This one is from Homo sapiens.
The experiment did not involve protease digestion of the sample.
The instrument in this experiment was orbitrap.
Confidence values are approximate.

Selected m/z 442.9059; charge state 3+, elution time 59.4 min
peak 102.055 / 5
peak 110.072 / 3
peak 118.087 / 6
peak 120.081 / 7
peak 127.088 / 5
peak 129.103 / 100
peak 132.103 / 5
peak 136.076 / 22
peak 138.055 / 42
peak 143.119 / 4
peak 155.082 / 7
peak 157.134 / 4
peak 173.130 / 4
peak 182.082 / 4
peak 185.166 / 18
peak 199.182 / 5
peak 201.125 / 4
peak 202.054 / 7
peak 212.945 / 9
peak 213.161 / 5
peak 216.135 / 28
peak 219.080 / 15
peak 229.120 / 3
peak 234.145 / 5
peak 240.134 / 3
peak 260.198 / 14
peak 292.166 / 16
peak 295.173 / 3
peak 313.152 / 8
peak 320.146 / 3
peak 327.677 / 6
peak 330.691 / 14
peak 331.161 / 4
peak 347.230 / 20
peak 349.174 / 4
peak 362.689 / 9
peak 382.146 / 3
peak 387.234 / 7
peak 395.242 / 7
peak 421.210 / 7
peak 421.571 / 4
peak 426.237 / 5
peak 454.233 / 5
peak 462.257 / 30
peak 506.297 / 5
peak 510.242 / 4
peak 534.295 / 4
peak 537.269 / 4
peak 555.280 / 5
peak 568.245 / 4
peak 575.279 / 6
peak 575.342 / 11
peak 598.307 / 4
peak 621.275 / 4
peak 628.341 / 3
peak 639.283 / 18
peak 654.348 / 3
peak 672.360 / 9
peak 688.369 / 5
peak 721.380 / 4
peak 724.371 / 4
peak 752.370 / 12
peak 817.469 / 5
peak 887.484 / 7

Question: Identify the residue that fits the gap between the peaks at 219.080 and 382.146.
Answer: The gap comes to 163.066. The residue that fits is tyrosine (Y), residue mass 163.063.

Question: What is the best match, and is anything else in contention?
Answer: AM[+15.9949]YKEILDSKI [secure]

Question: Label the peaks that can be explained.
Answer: 462.26 = y4; 136.08 = immonium Y; 347.23 = y3; 639.28 = b5; 219.08 = b2; 260.20 = y2; 752.37 = b6; 575.34 = y5; 313.15 = internal DSK-H2O; 421.21 = internal YKE; 155.08 = b2-CH4SO; 132.10 = y1; 817.47 = y7; 688.37 = b6-CH4SO; 102.06 = immonium E; 421.57 = parent-CH4SO³⁺; 598.31 = b10²⁺; 724.37 = a6; 510.24 = b4; 568.25 = internal M[+15.9949]YKE; 534.30 = internal YKEI; 331.16 = internal DSK; 621.28 = b5-H2O; 382.15 = b3; 320.15 = b5²⁺; 628.34 = y10²⁺

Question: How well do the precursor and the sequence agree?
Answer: The calculated m/z equals 442.9040; accordingly, the error equals +4.4 ppm.

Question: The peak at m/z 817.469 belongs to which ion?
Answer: The ion y7 accounts for m/z 817.469: the last 7 residues (EILDSKI), charge 1+.

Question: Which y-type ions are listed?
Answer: y1, y2, y3, y4, y5, y7 and y10.

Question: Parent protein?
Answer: Oxidation resistance protein 1 (OXR1, Q8N573), residues 272 to 282.